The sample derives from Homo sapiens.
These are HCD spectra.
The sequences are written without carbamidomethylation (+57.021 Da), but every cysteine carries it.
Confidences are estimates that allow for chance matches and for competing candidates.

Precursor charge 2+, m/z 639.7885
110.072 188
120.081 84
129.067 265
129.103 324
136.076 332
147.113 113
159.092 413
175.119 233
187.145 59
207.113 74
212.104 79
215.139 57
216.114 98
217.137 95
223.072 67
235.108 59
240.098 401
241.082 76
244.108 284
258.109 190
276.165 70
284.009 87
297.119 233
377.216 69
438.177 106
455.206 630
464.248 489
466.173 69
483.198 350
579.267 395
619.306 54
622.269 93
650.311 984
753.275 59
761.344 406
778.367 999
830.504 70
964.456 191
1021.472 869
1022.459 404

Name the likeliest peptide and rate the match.
EQGWQADSTTR [very high, 99%]

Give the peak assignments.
{"W immonium": 159.092, "y1": 175.119, "internal GW-CO": 216.114, "b2-H2O": 240.098, "b2-NH3": 241.082, "internal GW": 244.108, "b2": 258.109, "y2": 276.165, "b3-H2O": 297.119, "y3": 377.216, "y4": 464.248, "b4-H2O": 483.198, "y5": 579.267, "y6": 650.311, "y7-NH3": 761.344, "y7": 778.367, "y8": 964.456, "y9": 1021.472}

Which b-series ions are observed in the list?
b2.

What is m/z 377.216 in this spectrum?
m/z 377.216 = y3; the last 3 residues (TTR), charge 1+.